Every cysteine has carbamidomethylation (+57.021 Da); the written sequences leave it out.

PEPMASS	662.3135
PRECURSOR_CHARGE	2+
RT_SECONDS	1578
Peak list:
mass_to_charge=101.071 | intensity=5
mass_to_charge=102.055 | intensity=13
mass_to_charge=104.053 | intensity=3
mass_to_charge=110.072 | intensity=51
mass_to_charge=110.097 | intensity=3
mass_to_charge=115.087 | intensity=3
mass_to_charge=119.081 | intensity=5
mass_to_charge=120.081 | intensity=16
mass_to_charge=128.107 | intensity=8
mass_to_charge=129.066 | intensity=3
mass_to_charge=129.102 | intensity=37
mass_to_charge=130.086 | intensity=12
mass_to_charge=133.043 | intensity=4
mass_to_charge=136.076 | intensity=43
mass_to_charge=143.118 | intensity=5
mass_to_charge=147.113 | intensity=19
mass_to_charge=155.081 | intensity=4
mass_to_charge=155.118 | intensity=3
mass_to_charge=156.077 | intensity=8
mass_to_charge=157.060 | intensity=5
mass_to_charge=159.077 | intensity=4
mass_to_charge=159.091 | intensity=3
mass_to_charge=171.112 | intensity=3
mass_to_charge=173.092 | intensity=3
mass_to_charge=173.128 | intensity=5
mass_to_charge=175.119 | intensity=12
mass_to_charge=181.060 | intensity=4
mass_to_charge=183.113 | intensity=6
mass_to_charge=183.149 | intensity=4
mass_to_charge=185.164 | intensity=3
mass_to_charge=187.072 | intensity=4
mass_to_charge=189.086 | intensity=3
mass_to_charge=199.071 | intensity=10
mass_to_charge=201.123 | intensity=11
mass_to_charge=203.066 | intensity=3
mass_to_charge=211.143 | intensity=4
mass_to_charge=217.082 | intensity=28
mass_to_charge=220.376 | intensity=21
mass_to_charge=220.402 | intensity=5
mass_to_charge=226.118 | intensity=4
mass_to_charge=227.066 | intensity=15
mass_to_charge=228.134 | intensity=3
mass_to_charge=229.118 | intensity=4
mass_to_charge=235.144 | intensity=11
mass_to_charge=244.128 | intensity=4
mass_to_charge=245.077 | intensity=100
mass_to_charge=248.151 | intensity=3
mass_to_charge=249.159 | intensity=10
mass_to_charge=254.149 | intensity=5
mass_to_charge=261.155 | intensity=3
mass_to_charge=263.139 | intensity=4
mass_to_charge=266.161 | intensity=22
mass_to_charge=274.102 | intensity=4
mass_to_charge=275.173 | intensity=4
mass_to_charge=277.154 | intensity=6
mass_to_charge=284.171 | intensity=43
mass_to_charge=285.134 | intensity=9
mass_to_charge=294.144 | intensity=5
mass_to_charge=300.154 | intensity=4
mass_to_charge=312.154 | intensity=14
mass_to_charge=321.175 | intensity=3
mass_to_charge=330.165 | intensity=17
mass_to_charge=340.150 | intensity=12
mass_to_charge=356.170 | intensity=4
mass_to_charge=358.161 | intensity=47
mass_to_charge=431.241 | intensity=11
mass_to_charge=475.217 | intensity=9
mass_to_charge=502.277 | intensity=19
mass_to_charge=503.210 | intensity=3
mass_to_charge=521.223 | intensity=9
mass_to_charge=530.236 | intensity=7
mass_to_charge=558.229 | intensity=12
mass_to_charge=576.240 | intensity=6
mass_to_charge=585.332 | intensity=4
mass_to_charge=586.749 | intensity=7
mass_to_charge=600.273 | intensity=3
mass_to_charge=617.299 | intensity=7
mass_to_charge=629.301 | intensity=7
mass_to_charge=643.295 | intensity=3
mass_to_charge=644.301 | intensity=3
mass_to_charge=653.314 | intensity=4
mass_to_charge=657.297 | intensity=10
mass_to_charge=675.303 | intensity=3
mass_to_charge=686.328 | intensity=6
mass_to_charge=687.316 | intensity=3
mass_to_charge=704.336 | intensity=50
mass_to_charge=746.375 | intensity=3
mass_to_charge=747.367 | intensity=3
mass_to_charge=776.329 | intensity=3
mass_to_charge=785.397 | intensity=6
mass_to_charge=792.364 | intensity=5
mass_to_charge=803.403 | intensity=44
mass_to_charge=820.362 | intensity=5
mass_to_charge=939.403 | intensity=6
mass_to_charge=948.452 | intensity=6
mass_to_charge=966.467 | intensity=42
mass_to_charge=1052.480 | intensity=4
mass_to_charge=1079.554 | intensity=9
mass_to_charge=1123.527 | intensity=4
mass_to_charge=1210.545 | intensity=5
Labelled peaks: [(147.113, "y1"), (284.171, "y2"), (431.241, "y3"), (502.277, "y4"), (617.299, "y5"), (704.336, "y6"), (803.403, "y7"), (966.467, "y8"), (1079.554, "y9"), (245.077, "b2"), (358.161, "b3"), (521.223, "b4"), (129.102, "y1-H2O"), (130.086, "y1-NH3"), (266.161, "y2-H2O"), (600.273, "y5-NH3"), (686.328, "y6-H2O"), (785.397, "y7-H2O"), (948.452, "y8-H2O"), (227.066, "b2-H2O"), (340.150, "b3-H2O"), (503.210, "b4-H2O"), (102.055, "a1"), (217.082, "a2"), (330.165, "a3"), (653.314, "p-H2O(2+)"), (159.077, "DA-CO internal"), (187.072, "DA internal"), (201.123, "DL-CO internal"), (203.066, "SD internal"), (229.118, "DL internal"), (235.144, "YV-CO internal"), (249.159, "LY-CO internal"), (263.139, "YV internal"), (274.102, "SDA internal"), (277.154, "LY internal"), (285.134, "FH internal"), (356.170, "AFH internal"), (110.072, "immonium H"), (120.081, "immonium F"), (136.076, "immonium Y")]
Candidate: [Acetyl]-SDLYVSDAFHK
Reliability: high
PTMs: acetylation on the N-terminus | Precursor mass error: -1.4 ppm | Matched intensity: 72% | Protein: Antithrombin-III (SERPINC1, P41361) | Position in protein: 393-403 | Species: Bos taurus | Precursor neutral mass: 1322.612 Da | Order taken from the database: S1-D2

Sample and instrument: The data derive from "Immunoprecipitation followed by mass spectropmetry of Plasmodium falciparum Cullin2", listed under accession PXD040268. In terms of species, the sample is from Plasmodium falciparum 3D7. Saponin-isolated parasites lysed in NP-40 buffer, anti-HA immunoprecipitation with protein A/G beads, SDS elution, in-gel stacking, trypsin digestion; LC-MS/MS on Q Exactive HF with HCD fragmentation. Sample details: material: asexual blood-stage parasites (saponin-isolated); genotype: PfCullin-2-cDDHA knock-in (HA-tagged); treatment: bait PfCullin-2-HA; extract: anti-HA immunoprecipitate. Enzyme: trypsin. Spectra from Q Exactive HF, fragmentation method HCD.